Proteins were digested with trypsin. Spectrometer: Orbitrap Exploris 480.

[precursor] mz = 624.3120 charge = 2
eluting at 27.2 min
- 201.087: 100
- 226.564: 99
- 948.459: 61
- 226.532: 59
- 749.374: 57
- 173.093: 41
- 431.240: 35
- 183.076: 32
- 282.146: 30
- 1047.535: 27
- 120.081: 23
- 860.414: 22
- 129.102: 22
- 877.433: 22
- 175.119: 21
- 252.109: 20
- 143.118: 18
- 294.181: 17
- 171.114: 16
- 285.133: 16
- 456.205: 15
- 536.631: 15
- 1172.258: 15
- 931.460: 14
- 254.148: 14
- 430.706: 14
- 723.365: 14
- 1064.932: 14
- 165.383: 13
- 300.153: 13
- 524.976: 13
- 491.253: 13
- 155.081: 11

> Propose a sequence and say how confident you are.
EAVAQGFNHFK
Match confidence: 0.99

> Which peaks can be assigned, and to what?
120.081 -> imm(F), 129.102 -> y1-18, 143.118 -> internal-AV-28, 171.114 -> internal-AV, 173.093 -> a2, 183.076 -> b2-18, 201.087 -> b2, 252.109 -> internal-NH, 282.146 -> b3-18, 285.133 -> internal-HF, 294.181 -> y2, 300.153 -> b3, 430.706 -> y7-17^2+, 431.240 -> y3, 749.374 -> y6, 860.414 -> y7-17, 877.433 -> y7, 948.459 -> y8, 1047.535 -> y9

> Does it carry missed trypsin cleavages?
No, none.